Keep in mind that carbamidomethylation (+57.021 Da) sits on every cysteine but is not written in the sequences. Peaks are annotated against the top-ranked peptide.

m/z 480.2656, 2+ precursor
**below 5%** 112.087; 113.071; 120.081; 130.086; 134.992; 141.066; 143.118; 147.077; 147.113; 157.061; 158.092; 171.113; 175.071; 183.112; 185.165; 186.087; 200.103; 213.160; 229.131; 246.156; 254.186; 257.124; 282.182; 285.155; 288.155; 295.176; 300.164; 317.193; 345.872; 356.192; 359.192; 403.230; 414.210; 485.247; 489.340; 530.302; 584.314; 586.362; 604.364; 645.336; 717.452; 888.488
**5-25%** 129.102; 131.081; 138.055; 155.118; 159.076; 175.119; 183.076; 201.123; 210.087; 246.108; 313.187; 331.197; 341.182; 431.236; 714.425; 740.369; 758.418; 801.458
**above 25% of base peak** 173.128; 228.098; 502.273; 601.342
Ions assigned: 175.119 is y1 +R, 246.156 is y2 +A, 317.193 is y3 +A, 431.236 is y4 +N, 502.273 is y5 +A, 601.342 is y6 +V, 714.425 is y7 +I, 801.458 is y8 +S, 888.488 is y9 +S, 159.076 is b2 +AS, 246.108 is b3 +S, 359.192 is b4 +I, 158.092 is y1-NH3, 229.131 is y2-NH3, 300.164 is y3-NH3, 414.210 is y4-NH3, 485.247 is y5-NH3, 584.314 is y6-NH3, 141.066 is b2-H2O, 228.098 is b3-H2O, 341.182 is b4-H2O, 131.081 is a2, 331.197 is a4, 143.118 is internal-VA-CO, 147.077 is internal-SS-CO, 157.061 is internal-SS-H2O, 171.113 is internal-VA, 173.128 is internal-SI-CO, 175.071 is internal-SS, 183.112 is internal-SI-H2O, 185.165 is internal-IV-CO, 186.087 is internal-AN, 201.123 is internal-SI, 213.160 is internal-IV, 257.124 is internal-ANA, 285.155 is internal-VAN, 288.155 is internal-SSI, 356.192 is internal-VANA, 112.087 is imm(R-NH3)
Interpretation: ASSIVANAAR, confident, 99%
Chemical formula: C39H70N14O14 | Explained intensity: 80% | Cleavages seen: 9 of 9 | Cleavage: one end was not made by the enzyme | Order taken from the database: none

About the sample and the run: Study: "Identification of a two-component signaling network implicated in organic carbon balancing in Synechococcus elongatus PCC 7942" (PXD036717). The sample was taken from Synechococcus elongatus PCC 7942 = FACHB-805. Recorded for this sample: strain: PCC 7942; material: cells; genotype: sucrose export strain (CscB-SPS); extract: streptavidin-enriched biotinylated proteins; comparison: ManS-APEX2 bait versus parent strain without fusion. Protease for the digest: trypsin. Tandem mass spectra were obtained on Q Exactive. Multiply charged fragments may be listed at their singly charged m/z, since the data were charge-deconvoluted.